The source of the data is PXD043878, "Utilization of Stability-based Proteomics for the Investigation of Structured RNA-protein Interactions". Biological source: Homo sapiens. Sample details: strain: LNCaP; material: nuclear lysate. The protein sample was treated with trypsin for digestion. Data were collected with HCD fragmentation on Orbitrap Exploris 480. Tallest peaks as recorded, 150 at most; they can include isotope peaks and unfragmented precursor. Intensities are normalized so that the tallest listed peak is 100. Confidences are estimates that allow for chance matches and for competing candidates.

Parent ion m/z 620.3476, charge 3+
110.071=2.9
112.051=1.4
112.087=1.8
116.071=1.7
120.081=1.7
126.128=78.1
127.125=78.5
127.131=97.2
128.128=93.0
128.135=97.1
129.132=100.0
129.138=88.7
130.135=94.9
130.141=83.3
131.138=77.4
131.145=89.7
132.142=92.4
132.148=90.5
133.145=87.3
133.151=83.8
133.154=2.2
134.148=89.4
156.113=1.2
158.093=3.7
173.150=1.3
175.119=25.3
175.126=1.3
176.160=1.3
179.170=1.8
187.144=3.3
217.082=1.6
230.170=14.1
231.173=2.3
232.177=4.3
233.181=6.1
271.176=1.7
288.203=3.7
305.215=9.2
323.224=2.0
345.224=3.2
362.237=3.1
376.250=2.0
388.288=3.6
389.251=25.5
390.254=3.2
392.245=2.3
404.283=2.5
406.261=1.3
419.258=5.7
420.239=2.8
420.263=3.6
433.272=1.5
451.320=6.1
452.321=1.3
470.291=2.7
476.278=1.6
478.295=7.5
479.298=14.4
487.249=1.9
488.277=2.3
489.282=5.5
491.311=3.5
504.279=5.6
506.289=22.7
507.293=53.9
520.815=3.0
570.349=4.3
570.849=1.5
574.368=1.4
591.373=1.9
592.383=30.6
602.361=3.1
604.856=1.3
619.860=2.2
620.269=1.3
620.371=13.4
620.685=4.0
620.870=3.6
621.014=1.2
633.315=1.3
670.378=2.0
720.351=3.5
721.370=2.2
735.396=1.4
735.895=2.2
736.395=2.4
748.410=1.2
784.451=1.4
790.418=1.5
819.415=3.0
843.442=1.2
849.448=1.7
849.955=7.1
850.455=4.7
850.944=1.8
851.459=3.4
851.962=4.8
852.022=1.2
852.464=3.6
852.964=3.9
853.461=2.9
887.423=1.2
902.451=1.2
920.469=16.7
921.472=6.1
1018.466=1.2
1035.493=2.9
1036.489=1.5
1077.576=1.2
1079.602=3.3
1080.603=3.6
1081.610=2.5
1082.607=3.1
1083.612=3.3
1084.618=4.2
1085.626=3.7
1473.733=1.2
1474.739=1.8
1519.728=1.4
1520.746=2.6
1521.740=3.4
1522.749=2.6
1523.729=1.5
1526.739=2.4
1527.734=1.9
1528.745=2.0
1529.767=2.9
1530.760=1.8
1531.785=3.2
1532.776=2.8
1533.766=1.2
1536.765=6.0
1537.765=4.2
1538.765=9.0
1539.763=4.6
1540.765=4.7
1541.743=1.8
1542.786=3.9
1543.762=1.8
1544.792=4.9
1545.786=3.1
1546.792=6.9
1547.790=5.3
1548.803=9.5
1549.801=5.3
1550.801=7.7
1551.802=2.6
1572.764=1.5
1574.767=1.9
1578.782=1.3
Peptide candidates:
1. [TMTpro]-SK[TMTpro]DTVSEDTIR - near certain
Molecular formula: C66[13C]14H137N17[15N]4O28
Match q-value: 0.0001
Source protein: Ribosome-recycling factor, mitochondrial (MRRF, Q96E11)
Measured neutral mass: 1858.021 Da
Ions assigned:
* 175.119 = y(1)
* 288.203 = y(2)
* 389.251 = y(3)
* 504.279 = y(4)
* 633.315 = y(5)
* 720.351 = y(6)
* 819.415 = y(7)
* 920.469 = y(8)
* 1035.493 = y(9)
* 392.245 = b(1)
* 470.291 = b(3)^2+
* 520.815 = b(4)^2+
* 570.349 = b(5)^2+
* 735.895 = b(8)^2+
* 158.093 = y(1)-NH3
* 271.176 = y(2)-NH3
* 487.249 = y(4)-NH3
* 902.451 = y(8)-H2O
* 1018.466 = y(9)-NH3
* 604.856 = b(6)-H2O^2+
* 112.087 = imm R-NH3
* 305.215 = whole tag
* 126.128 = reporter ion
* 127.125 = reporter ion
* 127.131 = reporter ion
* 128.128 = reporter ion
* 128.135 = reporter ion
* 129.132 = reporter ion
* 129.138 = reporter ion
* 130.135 = reporter ion
* 130.141 = reporter ion
* 131.138 = reporter ion
* 131.145 = reporter ion
* 132.142 = reporter ion
* 132.148 = reporter ion
* 133.145 = reporter ion
* 133.151 = reporter ion
* 133.154 = reporter ion
* 134.148 = reporter ion
* 390.254 = y(3) iso1
* 570.849 = b(5)^2+ iso1
* 736.395 = b(8)^2+ iso1
* 921.472 = y(8) iso1
* 1036.489 = y(9) iso1